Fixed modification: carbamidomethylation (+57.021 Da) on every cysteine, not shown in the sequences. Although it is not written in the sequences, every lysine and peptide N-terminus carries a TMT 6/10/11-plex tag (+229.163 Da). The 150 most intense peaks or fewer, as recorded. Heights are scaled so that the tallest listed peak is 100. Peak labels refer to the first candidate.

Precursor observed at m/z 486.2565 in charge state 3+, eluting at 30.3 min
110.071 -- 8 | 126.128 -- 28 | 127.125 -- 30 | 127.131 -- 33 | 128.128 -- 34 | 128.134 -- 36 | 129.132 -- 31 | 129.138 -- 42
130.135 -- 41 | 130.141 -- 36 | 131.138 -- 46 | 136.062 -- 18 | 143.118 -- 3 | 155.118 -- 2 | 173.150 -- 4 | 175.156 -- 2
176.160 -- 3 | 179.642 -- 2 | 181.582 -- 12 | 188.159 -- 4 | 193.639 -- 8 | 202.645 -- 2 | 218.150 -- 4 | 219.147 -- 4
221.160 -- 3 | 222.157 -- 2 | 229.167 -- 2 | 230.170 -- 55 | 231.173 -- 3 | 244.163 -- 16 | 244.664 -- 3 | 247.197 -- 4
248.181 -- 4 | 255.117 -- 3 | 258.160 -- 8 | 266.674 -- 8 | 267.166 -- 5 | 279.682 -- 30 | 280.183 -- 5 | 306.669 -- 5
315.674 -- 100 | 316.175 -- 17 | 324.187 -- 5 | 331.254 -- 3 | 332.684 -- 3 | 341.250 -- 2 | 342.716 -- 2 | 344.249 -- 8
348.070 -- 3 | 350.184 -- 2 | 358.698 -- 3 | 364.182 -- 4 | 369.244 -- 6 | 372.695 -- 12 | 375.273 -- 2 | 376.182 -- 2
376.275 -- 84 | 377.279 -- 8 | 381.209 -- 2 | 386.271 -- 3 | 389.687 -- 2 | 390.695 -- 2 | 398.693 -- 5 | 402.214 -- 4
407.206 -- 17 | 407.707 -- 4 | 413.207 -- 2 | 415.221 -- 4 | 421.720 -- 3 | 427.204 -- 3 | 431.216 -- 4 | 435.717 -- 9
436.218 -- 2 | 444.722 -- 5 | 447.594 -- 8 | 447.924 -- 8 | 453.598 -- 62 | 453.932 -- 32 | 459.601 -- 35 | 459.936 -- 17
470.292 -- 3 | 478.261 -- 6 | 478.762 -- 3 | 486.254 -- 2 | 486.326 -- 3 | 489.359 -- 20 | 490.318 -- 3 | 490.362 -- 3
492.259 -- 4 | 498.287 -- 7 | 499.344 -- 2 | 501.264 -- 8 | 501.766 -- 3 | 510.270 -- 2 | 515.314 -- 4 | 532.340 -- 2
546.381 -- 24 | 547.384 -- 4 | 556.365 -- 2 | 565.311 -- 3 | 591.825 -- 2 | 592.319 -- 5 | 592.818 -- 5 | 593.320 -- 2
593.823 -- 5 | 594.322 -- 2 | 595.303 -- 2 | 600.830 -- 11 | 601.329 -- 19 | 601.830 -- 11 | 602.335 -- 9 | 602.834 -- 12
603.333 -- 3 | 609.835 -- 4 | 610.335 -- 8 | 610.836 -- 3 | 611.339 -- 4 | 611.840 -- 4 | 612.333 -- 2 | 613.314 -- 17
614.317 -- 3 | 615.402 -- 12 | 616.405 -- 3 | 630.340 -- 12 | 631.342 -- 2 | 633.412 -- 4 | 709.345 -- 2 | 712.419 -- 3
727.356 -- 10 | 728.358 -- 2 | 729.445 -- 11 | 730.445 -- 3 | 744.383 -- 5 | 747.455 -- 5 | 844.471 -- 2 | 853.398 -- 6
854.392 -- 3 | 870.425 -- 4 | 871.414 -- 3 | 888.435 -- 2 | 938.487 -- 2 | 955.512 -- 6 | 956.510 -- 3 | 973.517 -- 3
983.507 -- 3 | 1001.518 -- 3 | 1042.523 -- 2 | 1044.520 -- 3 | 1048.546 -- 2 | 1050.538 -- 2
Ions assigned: 376.275 y1 +K, 489.359 y2 +L, 546.381 y3 +G, 386.271 b1 +R, 193.639 b1++, 515.314 b2 +E, 258.160 b2++, 630.340 b3 +D, 315.674 b3++, 744.383 b4 +N, 372.695 b4++, 615.402 y4-H3PO4, 729.445 y5-H3PO4, 844.471 y6-H3PO4, 973.517 y7-H3PO4, 498.287 b2-NH3, 612.333 b3-H2O, 613.314 b3-NH3, 306.669 b3-H2O++, 727.356 b4-NH3, 364.182 b4-NH3++, 407.206 b5-H3PO4++, 870.425 b6-H3PO4, 435.717 b6-H3PO4++, 983.507 b7-H3PO4, 492.259 b7-H3PO4++, 453.598 parent-H3PO4+++, 486.254 parent+++, 230.170 tag ion, 126.128 tag reporter, 127.125 tag reporter, 127.131 tag reporter, 128.128 tag reporter, 128.134 tag reporter, 129.132 tag reporter, 129.138 tag reporter, 130.135 tag reporter, 130.141 tag reporter, 131.138 tag reporter, 231.173 tag ion isotope, 316.175 b3++ isotope, 377.279 y1 isotope, 407.707 b5-H3PO4++ isotope, 436.218 b6-H3PO4++ isotope, 453.932 parent-H3PO4+++ isotope, 490.362 y2 isotope, 547.384 y3 isotope, 614.317 b3-NH3 isotope, 616.405 y4-H3PO4 isotope, 631.342 b3 isotope, 728.358 b4-NH3 isotope, 730.445 y5-H3PO4 isotope
Proposed sequence: REDNS(ph)GLK
Probability: 99%
Competing matches: none found
Elemental formula: C52[13C]8H104N15[15N]2O22P
Monoisotopic mass: 1455.7489 Da
Precursor mass error: -0.8 ppm
Share of listed intensity explained: 66%
From protein: DNA/RNA-binding protein ALBA2 (ALBA2, Q8IDN4)
Taxon: Plasmodium falciparum
Stretches of unproven order: none

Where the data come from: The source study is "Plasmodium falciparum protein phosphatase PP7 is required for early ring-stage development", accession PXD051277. The sample material stems from Plasmodium falciparum 3D7. Saponin-lysed schizont pellets, urea lysis, LysC/trypsin digestion, TMT10plex labelling and pooling, SMOAC (TiO2 then Fe-NTA) phosphopeptide enrichment, basic reversed-phase fractionation; Orbitrap Eclipse with HCD MS2 or SPS-MS3 acquisition. Conditions of this sample: strain: 3D7 DiCre PP7-HA:loxP; material: schizonts (saponin-lysed parasite pellet); medium: RPMI 1640 with Albumax II in human erythrocytes; extract: SMOAC phosphopeptide enrichment, basic reversed-phase fractionation; tmt channels: vehicle (DMSO) vs rapamycin-induced PP7 disruption, 5 each; fraction: fraction 4. Proteins were digested with trypsin. Recorded with HCD fragmentation (instrument: Orbitrap Eclipse).